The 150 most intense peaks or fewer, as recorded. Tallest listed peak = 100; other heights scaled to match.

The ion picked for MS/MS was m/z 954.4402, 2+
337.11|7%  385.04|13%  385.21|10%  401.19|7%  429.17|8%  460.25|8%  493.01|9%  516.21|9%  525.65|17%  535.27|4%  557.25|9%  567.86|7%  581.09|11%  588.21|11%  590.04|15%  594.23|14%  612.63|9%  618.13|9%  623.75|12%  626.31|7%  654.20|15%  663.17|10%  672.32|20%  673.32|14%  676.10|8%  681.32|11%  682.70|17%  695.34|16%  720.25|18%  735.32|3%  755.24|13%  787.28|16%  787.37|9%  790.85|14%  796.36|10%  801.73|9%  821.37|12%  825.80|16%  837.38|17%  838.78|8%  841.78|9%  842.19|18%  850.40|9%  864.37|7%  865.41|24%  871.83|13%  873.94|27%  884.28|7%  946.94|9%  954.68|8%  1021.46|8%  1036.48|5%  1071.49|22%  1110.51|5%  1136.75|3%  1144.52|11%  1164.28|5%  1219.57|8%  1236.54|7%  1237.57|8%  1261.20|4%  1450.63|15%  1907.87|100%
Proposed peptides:
1) SNGALHDAAPSSQPDPTVSG (0.60)
2) another sequence or form (0.40)
Peak annotations: 672.32 y7, 1071.49 y11, 837.38 b9, 1021.46 b11, 1236.54 b13, 557.25 y6-H2O, 1907.87 precursor, 673.32 y7 M+1

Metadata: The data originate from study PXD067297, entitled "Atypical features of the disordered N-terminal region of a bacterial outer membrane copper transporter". The specimen is from Caulobacter vibrioides NA1000. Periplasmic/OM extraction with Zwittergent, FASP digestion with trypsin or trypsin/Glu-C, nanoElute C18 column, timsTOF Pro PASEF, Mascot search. The peptides result from digestion with trypsin. Run on timsTOF Pro.